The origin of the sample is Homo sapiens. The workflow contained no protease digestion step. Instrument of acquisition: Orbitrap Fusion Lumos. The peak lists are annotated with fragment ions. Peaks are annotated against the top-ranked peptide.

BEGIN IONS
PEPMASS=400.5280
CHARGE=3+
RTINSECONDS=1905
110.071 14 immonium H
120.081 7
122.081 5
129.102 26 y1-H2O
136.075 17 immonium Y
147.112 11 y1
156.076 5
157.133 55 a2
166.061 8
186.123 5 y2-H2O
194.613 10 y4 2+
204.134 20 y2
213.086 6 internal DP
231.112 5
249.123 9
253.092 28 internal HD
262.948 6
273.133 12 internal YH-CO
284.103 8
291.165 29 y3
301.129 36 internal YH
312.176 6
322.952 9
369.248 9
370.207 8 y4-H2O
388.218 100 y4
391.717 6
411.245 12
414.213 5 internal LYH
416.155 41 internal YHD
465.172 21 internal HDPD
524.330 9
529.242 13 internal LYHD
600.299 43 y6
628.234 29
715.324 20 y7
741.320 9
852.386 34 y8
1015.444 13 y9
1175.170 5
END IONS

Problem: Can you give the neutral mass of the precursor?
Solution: Take the m/z, subtract 1.00728, multiply what remains by 3, and you get 1198.562 Da.

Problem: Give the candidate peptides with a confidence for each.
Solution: ALYHDPDPSGK
Estimated confidence: secure

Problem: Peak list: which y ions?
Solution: y1, y2, y3, y4, y6, y7, y8 and y9.

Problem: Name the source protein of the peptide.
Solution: Transportin-3 (TNPO3, Q9Y5L0), residues 17 to 27.